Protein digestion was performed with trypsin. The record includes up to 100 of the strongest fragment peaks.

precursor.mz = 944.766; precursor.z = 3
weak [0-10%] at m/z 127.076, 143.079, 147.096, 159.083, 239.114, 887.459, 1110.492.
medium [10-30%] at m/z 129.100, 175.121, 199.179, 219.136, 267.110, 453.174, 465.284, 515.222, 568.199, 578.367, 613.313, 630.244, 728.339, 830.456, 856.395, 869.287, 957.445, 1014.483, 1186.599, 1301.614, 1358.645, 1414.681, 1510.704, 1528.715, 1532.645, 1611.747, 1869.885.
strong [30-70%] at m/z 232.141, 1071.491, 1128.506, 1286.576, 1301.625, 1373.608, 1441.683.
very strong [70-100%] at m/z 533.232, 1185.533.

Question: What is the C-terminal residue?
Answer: Arginine, written R.

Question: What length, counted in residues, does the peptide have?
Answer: Peptide length = 27 residues.

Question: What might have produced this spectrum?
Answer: LITHIHDGQGNDGTSTGGGGTQDYFQR (99%)

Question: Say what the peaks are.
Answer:
175.121: y1
199.179: a2
239.114: internal-TH
465.284: b4
578.367: b5
613.313: y4
728.339: y5
830.456: b7
856.395: y6
957.445: y7
1071.491: y9
1110.492: b23²⁺
1128.506: y10
1185.533: y11
1186.599: b11
1286.576: y12
1301.625: b12
1358.645: b13
1373.608: y13
1441.683: b14-H2O
1528.715: b15-H2O